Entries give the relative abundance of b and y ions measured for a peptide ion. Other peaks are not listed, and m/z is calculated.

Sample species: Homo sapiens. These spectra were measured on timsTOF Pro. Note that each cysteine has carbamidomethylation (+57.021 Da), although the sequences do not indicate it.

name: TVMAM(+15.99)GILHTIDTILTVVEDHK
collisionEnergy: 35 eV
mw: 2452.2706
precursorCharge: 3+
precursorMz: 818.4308
data:
  - [1127.0845, 51, "y20++"]
  - [952.5280, 53, "y17++"]
  - [940.5098, 55, "y8"]
  - [827.4258, 75, "y7"]
  - [813.9333, 28, "b15++"]
  - [810.9332, 100, "y14++"]
  - [720.3419, 6, "b7"]
  - [700.8492, 63, "b13++"]
  - [627.3097, 86, "y5"]

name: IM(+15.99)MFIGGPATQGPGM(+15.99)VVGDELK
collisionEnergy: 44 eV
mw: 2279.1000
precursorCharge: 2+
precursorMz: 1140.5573
data:
  - [1628.7948, 45, "y17"]
  - [1346.6620, 55, "y13"]
  - [1117.5558, 81, "y11"]
  - [766.3626, 29, "b7"]
  - [660.3563, 96, "y6"]
  - [652.3197, 75, "b5"]
  - [561.2878, 74, "y5"]
  - [539.2357, 90, "b4"]
  - [389.2395, 100, "y3"]

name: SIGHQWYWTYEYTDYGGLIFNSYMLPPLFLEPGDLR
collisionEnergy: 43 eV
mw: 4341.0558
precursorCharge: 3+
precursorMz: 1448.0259
data:
  - [1366.7729, 26, "y12"]
  - [1253.6888, 36, "y11"]
  - [1156.6361, 73, "y10"]
  - [1118.0978, 67, "y19++"]
  - [915.8915, 100, "b14++"]
  - [799.4308, 73, "y7"]
  - [709.3416, 48, "b6"]
  - [686.3468, 60, "y6"]
  - [627.3481, 72, "y11++"]
  - [557.3042, 86, "y5"]
  - [288.2030, 61, "y2"]

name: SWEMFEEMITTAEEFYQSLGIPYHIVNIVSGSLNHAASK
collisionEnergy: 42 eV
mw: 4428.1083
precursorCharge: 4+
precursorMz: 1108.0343
data:
  - [1284.6821, 29, "y24++"]
  - [1284.5275, 36, "b10"]
  - [1183.4799, 17, "b9"]
  - [1139.1211, 21, "y22++"]
  - [1095.6051, 34, "y21++"]
  - [1070.5588, 21, "y11"]
  - [1070.3958, 48, "b8"]
  - [1039.0631, 77, "y20++"]
  - [971.4905, 26, "y10"]
  - [954.0103, 87, "y18++"]
  - [939.3553, 32, "b7"]
  - [884.4584, 30, "y9"]
  - [827.4370, 28, "y8"]
  - [810.3127, 62, "b6"]
  - [755.4229, 41, "y15++"]
  - [681.2701, 100, "b5"]
  - [535.7831, 27, "y11++"]
  - [534.2017, 57, "b4"]
  - [513.2780, 20, "y5"]
  - [486.2489, 29, "y10++"]
  - [403.1612, 76, "b3"]
  - [305.1819, 9, "y3"]
  - [274.1186, 43, "b2"]

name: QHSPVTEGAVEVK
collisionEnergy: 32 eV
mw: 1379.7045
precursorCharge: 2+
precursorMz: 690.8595
data:
  - [1115.5942, 54, "y11"]
  - [1028.5623, 40, "y10"]
  - [931.5095, 40, "y9"]
  - [907.4268, 29, "b9"]
  - [836.3897, 8, "b8"]
  - [832.4411, 100, "y8"]
  - [731.3934, 41, "y7"]
  - [602.3508, 44, "y6"]
  - [545.3293, 56, "y5"]
  - [353.1568, 71, "b3"]
  - [266.1248, 69, "b2"]
  - [246.1812, 69, "y2"]

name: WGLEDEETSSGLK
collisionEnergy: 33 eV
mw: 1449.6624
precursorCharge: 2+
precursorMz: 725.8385
data:
  - [965.4422, 100, "y9"]
  - [859.3469, 43, "b7"]
  - [850.4153, 63, "y8"]
  - [721.3727, 26, "y7"]
  - [491.2824, 96, "y5"]
  - [404.2504, 87, "y4"]
  - [357.1921, 77, "b3"]
  - [317.2183, 52, "y3"]
  - [244.1080, 47, "b2"]

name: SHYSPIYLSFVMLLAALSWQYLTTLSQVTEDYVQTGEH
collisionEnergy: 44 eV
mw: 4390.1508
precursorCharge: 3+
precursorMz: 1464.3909
data:
  - [1292.6691, 24, "b22++"]
  - [1178.4960, 46, "y10"]
  - [1077.4484, 48, "y9"]
  - [1048.5098, 49, "b9"]
  - [954.0104, 85, "b17++"]
  - [948.4058, 26, "y8"]
  - [833.3788, 38, "y7"]
  - [443.1885, 100, "y4"]
  - [342.1408, 45, "y3"]

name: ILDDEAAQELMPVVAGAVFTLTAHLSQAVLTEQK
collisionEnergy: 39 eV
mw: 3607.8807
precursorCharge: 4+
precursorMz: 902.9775
data:
  - [1425.6930, 100, "b13"]
  - [1324.7219, 48, "y12"]
  - [1312.7277, 36, "y25++"]
  - [1229.5718, 44, "b11"]
  - [1190.6654, 38, "y23++"]
  - [1098.5314, 19, "b10"]
  - [1092.6047, 44, "y21++"]
  - [1043.0706, 61, "y20++"]
  - [1007.5520, 38, "y19++"]
  - [1003.5419, 56, "y9"]
  - [985.4473, 48, "b9"]
  - [943.5227, 48, "y17++"]
  - [856.4047, 23, "b8"]
  - [820.4543, 81, "y15++"]
  - [728.3461, 72, "b7"]
  - [713.3884, 73, "y13++"]
  - [657.3090, 60, "b6"]
  - [618.3457, 47, "y5"]
  - [586.2719, 42, "b5"]
  - [457.2293, 81, "b4"]
  - [227.1754, 82, "b2"]

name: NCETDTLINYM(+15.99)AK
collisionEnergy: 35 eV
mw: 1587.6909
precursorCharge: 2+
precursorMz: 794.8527
data:
  - [1314.6246, 12, "y11"]
  - [1224.5201, 24, "b10"]
  - [1185.5820, 34, "y10"]
  - [1084.5343, 65, "y9"]
  - [1061.4568, 22, "b9"]
  - [969.5074, 10, "y8"]
  - [947.4139, 11, "b8"]
  - [868.4597, 43, "y7"]
  - [834.3298, 18, "b7"]
  - [755.3756, 50, "y6"]
  - [721.2457, 40, "b6"]
  - [642.2916, 100, "y5"]
  - [620.1981, 10, "b5"]
  - [528.2487, 23, "y4"]
  - [505.1711, 34, "b4"]
  - [404.1234, 98, "b3"]
  - [365.1853, 60, "y3"]
  - [275.0808, 18, "b2"]

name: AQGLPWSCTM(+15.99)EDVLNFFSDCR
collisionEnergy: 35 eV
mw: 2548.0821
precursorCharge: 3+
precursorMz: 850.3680
data:
  - [1090.4478, 73, "y17++"]
  - [1058.4724, 53, "y8"]
  - [948.8817, 45, "y15++"]
  - [945.3883, 40, "y7"]
  - [900.4033, 47, "b8"]
  - [831.3454, 32, "y6"]
  - [740.3726, 41, "b7"]
  - [684.2770, 49, "y5"]
  - [653.3406, 11, "b6"]
  - [537.2086, 89, "y4"]
  - [529.7398, 100, "y8++"]
  - [467.2613, 28, "b5"]
  - [370.2085, 71, "b4"]
  - [335.1496, 97, "y2"]
  - [257.1244, 89, "b3"]

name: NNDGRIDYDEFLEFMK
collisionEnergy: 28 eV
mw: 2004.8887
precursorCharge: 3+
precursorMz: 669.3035
data:
  - [1192.4866, 24, "b10"]
  - [1063.4440, 86, "b9"]
  - [1058.4863, 31, "y8"]
  - [946.4302, 86, "y15++"]
  - [943.4594, 56, "y7"]
  - [889.4087, 63, "y14++"]
  - [831.8953, 23, "y13++"]
  - [814.4167, 78, "y6"]
  - [791.3444, 84, "b13++"]
  - [785.3536, 54, "b7"]
  - [670.3267, 58, "b6"]
  - [670.2811, 92, "b11++"]
  - [668.7919, 69, "y10++"]
  - [667.3484, 87, "y5"]
  - [611.2784, 100, "y9++"]
  - [596.7469, 88, "b10++"]
  - [554.2643, 80, "y4"]
  - [425.2217, 56, "y3"]
  - [407.7120, 34, "y6++"]
  - [393.1805, 68, "b7++"]
  - [334.1778, 68, "y5++"]

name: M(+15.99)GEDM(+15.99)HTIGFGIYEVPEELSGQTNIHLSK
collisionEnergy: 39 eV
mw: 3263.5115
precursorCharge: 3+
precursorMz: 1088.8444
data:
  - [1084.5746, 52, "y10"]
  - [997.5425, 34, "y9"]
  - [856.8683, 100, "b15++"]
  - [834.2757, 6, "b7"]
  - [807.3342, 77, "b14++"]
  - [776.9019, 83, "y14++"]
  - [742.8129, 74, "b13++"]
  - [661.2812, 70, "b12++"]
  - [604.7392, 52, "b11++"]
  - [484.2878, 58, "y4"]

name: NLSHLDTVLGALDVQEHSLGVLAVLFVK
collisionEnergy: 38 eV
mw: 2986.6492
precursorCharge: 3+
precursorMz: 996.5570
data:
  - [921.9709, 64, "b17++"]
  - [888.5917, 40, "y8"]
  - [781.3839, 100, "b7"]
  - [680.3362, 82, "b6"]
  - [676.4392, 64, "y6"]
  - [565.3093, 64, "b5"]
  - [561.3011, 90, "b11++"]
  - [393.2496, 57, "y3"]

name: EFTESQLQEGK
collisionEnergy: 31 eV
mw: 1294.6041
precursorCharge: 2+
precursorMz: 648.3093
data:
  - [1166.5688, 6, "y10"]
  - [1092.4844, 4, "b9"]
  - [1019.5004, 33, "y9"]
  - [963.4418, 2, "b8"]
  - [918.4527, 51, "y8"]
  - [835.3832, 3, "b7"]
  - [789.4101, 100, "y7"]
  - [722.2991, 6, "b6"]
  - [702.3781, 12, "y6"]
  - [594.2406, 13, "b5"]
  - [574.3195, 42, "y5"]
  - [507.2086, 6, "b4"]
  - [461.2354, 27, "y4"]
  - [378.1660, 10, "b3"]
  - [333.1768, 37, "y3"]
  - [277.1183, 10, "b2"]
  - [204.1343, 9, "y2"]